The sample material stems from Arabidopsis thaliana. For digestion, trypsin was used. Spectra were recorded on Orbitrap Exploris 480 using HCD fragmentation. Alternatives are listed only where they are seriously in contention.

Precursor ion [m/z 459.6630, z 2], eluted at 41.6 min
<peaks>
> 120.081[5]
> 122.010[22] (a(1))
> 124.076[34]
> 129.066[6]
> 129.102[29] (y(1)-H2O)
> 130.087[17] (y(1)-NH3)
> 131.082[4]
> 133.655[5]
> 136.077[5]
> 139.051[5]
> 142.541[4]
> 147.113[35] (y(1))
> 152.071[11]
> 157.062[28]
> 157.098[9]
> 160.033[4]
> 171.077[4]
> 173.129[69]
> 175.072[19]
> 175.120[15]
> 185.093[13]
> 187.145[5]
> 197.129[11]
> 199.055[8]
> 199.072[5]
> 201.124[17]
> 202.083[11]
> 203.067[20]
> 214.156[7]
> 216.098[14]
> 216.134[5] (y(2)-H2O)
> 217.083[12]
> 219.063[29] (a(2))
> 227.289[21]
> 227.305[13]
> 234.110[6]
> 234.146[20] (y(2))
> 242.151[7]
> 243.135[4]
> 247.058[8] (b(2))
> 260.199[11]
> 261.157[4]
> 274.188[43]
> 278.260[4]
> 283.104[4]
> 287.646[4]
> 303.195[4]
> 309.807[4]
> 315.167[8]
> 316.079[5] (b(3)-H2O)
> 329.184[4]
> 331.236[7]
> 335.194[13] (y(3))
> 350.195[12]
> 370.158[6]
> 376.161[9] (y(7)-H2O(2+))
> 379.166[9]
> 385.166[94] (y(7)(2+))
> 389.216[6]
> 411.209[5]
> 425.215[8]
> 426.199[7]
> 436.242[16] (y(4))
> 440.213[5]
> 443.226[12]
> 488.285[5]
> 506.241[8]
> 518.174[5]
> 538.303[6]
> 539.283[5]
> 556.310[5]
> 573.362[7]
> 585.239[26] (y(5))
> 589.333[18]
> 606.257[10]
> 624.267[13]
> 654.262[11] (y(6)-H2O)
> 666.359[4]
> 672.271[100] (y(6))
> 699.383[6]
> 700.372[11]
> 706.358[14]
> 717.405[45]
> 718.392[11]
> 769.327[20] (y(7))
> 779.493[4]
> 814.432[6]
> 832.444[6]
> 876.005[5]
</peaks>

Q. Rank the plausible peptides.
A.
1. C(mmts)PSC(mmts)TTSK [0.99]

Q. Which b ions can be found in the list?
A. b2.

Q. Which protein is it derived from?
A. PHD finger protein ALFIN-LIKE 7 (AL7, Q8LA16), residues 241 to 248 (other genes whose proteins hold it: 1).

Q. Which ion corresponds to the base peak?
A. m/z 672.271 is identified as y(6), representing the last 6 residues (SCTTSK), charge 1+.